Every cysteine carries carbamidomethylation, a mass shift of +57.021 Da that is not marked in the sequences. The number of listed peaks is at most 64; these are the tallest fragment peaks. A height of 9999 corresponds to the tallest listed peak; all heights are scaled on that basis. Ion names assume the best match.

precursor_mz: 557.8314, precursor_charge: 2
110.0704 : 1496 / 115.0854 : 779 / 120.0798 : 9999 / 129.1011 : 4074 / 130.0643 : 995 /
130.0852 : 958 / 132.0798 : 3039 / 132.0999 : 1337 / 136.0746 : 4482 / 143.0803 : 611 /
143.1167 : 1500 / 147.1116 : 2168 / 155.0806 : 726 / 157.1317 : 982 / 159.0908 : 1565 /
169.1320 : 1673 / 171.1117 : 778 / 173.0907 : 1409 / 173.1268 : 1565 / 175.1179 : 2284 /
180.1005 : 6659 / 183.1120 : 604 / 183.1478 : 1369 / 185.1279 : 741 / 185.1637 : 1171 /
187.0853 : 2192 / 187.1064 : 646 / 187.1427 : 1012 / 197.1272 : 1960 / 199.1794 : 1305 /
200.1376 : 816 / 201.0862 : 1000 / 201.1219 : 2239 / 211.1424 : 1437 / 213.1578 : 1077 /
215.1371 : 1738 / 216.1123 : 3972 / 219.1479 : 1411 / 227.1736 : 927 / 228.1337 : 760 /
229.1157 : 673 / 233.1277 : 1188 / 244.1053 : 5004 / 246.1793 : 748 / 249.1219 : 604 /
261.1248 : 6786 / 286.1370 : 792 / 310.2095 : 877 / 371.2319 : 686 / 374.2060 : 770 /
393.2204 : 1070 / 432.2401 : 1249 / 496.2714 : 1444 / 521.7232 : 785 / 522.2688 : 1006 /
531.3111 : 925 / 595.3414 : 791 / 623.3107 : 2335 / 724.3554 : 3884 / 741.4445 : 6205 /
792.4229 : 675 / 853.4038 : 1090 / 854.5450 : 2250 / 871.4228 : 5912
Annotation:
y1 +K 147.1116
y2 +V 246.1793
y4 +GE 432.2401
y5 +V 531.3111
y7 +PL 741.4445
y7 2+ 371.2319
b2 +IM(+15.99) 261.1248
b3 +I 374.2060
y1-H2O 129.1011
y1-NH3 130.0852
b2-CH4SO 197.1272
b3-CH4SO 310.2095
a2 233.1277
Proposed peptide: IM(+15.99)IPLVGEVK
Match confidence: secure, 99%
Elemental formula: C51H91N11O14S
Theoretical neutral mass: 1113.6468 Da
Explained intensity: 23%
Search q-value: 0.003
Cleavage: one end was not made by the enzyme

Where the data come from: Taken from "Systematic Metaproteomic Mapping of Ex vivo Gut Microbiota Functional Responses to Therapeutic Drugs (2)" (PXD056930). Conditions of this sample: organism: human gut metagenome; material: feces (ex vivo cultured gut microbiota). Peptides were generated by digestion with trypsin. The spectra come from Orbitrap Exploris 480, and fragmentation was by HCD.